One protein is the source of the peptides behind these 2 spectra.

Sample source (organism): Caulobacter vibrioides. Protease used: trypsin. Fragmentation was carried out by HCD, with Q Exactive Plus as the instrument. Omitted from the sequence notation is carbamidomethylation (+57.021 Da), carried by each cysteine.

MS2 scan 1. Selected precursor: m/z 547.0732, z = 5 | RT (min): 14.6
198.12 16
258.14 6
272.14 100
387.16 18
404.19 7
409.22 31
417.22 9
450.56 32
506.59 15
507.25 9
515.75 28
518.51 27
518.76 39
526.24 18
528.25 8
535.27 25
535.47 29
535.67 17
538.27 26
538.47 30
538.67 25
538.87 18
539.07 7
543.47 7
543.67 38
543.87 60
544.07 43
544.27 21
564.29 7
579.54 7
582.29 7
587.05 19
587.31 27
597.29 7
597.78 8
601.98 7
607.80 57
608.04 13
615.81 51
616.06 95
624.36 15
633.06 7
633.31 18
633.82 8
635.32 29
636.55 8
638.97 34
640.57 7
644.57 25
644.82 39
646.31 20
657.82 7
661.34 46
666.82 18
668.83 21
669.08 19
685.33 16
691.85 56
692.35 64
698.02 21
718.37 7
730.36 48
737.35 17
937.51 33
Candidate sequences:
1. RDDRPSTTTYRPAPQGDRPFNQR, 99%
Peak labels: b2 at 272.14 | b3 at 387.16 | y6++ at 409.22 | y3 at 417.22 | b11+++ at 450.56 | b13+++ at 506.59 | b9++ at 515.75 | b4-NH3 at 526.24 | precursor-H2O^5 at 543.47 | precursor-NH3^5 at 543.67 | precursor-NH3^5 iso1 at 543.87 | precursor-NH3^5 iso2 at 544.07 | precursor-NH3^5 iso3 at 544.27 | y4 at 564.29 | y10++ at 607.80 | y16+++ at 635.32 | b17+++ at 638.97 | y5 at 661.34 | b11-NH3++ at 666.82 | y12++ at 691.85 | y12++ iso1 at 692.35 | y18+++ at 698.02 | y19+++ at 730.36

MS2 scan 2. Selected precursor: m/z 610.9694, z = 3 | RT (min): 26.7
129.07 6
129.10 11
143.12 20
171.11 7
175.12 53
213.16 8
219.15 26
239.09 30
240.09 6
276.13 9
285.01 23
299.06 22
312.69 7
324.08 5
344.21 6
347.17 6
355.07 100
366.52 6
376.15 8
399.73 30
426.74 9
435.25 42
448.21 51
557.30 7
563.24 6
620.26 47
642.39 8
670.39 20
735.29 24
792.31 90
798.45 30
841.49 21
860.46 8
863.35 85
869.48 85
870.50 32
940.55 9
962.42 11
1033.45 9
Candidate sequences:
1. EGRLTIQAVAGDGDSADR, 99%
Peak labels: internal AG at 129.07 | internal AV-CO at 143.12 | internal AV at 171.11 | y1 at 175.12 | b7++ at 399.73 | b8++ at 435.25 | y4 at 448.21 | b5 at 557.30 | y5 at 563.24 | y6 at 620.26 | a6 at 642.39 | b6 at 670.39 | y7 at 735.29 | y8 at 792.31 | b7 at 798.45 | a8 at 841.49 | y9 at 863.35 | b8 at 869.48 | y10 at 962.42 | y11 at 1033.45

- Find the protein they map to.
  Translation initiation factor IF-2 (infB, Q9AC25).

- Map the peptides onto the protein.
  RDDRPSTTTYRPAPQGDRPFNQR (214-236), EGRLTIQAVAGDGDSADR (377-394).

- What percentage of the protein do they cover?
  41 of 1009 residues (4%).